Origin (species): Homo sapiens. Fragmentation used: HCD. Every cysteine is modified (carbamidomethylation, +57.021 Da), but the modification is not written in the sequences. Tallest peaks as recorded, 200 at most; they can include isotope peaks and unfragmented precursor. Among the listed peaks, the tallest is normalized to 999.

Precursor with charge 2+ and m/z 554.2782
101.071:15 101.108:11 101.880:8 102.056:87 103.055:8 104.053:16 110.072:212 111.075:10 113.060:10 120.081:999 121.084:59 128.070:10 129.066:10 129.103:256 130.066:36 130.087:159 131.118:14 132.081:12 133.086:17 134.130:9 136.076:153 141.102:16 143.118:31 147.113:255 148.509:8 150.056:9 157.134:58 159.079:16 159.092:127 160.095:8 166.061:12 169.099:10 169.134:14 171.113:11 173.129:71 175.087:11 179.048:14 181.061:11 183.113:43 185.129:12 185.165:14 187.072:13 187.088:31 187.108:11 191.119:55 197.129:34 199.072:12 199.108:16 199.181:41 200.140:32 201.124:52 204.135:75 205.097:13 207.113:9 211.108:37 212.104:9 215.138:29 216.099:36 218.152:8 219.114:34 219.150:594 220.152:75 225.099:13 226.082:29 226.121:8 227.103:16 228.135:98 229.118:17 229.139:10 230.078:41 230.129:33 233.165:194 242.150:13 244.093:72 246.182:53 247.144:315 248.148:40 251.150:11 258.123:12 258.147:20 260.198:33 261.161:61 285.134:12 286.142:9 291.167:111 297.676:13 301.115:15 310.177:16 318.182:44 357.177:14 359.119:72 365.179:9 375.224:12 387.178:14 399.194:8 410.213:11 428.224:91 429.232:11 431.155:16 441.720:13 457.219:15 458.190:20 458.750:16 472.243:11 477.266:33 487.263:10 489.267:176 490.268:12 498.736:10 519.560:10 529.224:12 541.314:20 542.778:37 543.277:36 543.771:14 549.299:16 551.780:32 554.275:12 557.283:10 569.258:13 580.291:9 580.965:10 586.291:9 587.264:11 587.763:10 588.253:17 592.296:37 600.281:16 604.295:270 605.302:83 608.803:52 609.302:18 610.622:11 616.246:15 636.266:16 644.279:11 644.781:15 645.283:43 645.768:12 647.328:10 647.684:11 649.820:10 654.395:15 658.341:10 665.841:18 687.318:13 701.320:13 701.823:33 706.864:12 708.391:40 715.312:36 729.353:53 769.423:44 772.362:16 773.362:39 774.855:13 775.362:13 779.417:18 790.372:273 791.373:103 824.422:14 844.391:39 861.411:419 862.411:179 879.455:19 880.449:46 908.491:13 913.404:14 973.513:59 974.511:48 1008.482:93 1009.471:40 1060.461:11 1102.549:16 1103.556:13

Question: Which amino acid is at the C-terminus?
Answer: Lysine (K)

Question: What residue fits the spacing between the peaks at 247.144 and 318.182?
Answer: The two peaks differ by 71.038; this matches alanine (A), residue mass 71.037.

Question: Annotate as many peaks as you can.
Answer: 147.113 y1 +K, 246.182 y2 +V, 375.224 y3 +E, 489.267 y4 +N, 604.295 y5 +N[+0.9840], 790.372 y6 +W, 861.411 y7 +A, 1008.482 y8 +F, 247.144 b2 +VF, 318.182 b3 +A, 129.103 y1-H2O, 130.087 y1-NH3, 472.243 y4-NH3, 587.264 y5-NH3, 772.362 y6-H2O, 387.178 y6-NH3 2+, 844.391 y7-NH3, 219.150 a2, 554.275 parent 2+, 191.119 internal-FA-CO, 201.124 internal-EV-CO, 211.108 internal-EV-H2O, 216.099 internal-NE-CO, 219.114 internal-FA, 226.082 internal-NE-H2O, 229.118 internal-EV, 230.078 internal-N[+0.9840]N, 230.129 internal-AW-CO, 244.093 internal-NE, 258.123 internal-AW, 359.119 internal-N[+0.9840]NE, 458.190 internal-N[+0.9840]NEV, 101.108 imm K, 102.056 imm E, 120.081 imm F, 159.092 imm W, 121.084 imm F iso1, 160.095 imm W iso1, 220.152 a2 iso1, 248.148 b2 iso1, 490.268 y4 iso1, 605.302 y5 iso1, 791.373 y6 iso1, 862.411 y7 iso1

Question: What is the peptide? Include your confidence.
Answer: VFAWN[+0.9840]NEVK
Conf.: very high

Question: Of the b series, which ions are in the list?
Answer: b2 and b3.

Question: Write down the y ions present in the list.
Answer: y1, y2, y3, y4, y5, y6, y7 and y8.

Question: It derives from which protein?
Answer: Alpha-aminoadipic semialdehyde dehydrogenase (ALDH7A1, P49419), residues 444 to 452.

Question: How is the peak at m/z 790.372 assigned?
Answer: The identity of the m/z 790.372 peak is y6: the last 6 residues (WNNEVK), charge 1+.